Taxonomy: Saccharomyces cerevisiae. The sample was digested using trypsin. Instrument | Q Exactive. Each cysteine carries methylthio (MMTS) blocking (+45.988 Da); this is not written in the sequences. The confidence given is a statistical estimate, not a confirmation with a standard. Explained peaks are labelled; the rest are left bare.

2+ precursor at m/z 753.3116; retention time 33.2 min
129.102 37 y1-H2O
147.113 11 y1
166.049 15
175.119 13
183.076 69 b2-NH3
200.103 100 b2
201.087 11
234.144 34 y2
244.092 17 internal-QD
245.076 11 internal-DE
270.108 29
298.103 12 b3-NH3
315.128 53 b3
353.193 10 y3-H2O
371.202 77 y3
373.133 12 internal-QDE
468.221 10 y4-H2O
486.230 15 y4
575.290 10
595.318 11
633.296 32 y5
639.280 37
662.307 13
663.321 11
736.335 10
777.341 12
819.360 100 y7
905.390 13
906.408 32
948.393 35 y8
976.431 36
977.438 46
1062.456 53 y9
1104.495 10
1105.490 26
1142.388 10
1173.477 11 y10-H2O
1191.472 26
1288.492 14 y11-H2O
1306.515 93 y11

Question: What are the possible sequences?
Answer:
#1 AQDENEGEFDHSK [0.99]

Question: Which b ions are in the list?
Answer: b2 and b3.

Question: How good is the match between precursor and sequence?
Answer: A theoretical m/z of 753.3106 puts the error at +1.3 ppm.

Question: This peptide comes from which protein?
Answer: Chitin synthase 3 (CHS3, P29465), residues 1127 to 1139.

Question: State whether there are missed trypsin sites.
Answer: Missed sites: 0.